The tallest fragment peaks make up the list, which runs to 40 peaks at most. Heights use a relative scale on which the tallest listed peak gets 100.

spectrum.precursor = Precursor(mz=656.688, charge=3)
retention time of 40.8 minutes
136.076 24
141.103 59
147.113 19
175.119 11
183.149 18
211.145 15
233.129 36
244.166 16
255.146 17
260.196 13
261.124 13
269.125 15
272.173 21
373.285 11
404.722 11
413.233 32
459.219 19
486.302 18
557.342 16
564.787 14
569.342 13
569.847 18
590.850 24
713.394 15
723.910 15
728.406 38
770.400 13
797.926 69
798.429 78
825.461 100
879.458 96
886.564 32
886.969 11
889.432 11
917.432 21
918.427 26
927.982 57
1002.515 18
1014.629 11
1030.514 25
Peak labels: 175.119 (y1 +R) | 272.173 (y2 +P) | 486.302 (y4 +TI) | 557.342 (y5 +A) | 728.406 (y7 +GN) | 825.461 (y8 +P) | 413.233 (y8^2) | 797.926 (y16^2) | 879.458 (y17^2 +Y) | 927.982 (y18^2 +P) | 211.145 (b2 +IP) | 1030.514 (b10) | 255.146 (y2-17) | 404.722 (y8-17^2) | 183.149 (a2) | 1002.515 (a10) | 233.129 (int(PY-28)) | 261.124 (int(PY)) | 269.125 (int(PGN)) | 136.076 (imm(Y)) | 798.429 (y16^2+i)
Candidate peptides:
  IPYGGSRPMAIPGNATIPR, very high, 99%
Mods: none; Elemental formula: C87H142N26O24S; Backbone bonds with an ion: 10 of 18; Neutral mass: 1967.042 Da

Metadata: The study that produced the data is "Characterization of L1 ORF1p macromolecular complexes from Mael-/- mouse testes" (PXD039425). Sample species: Mus musculus. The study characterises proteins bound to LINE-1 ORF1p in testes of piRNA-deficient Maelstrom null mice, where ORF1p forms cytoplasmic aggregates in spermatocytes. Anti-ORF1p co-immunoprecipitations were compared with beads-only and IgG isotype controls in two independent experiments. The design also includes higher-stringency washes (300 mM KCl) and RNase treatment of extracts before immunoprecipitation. Conditions of this sample: strain: C57BL/6; material: testis extract; genotype: Mael knockout; time: 3 months of age; treatment: anti-ORF1p immunoprecipitation; extract: 300 mM KCl wash; rnase treatment: none. Digest: trypsin. Spectra were acquired by HCD fragmentation; the instrument was Q Exactive.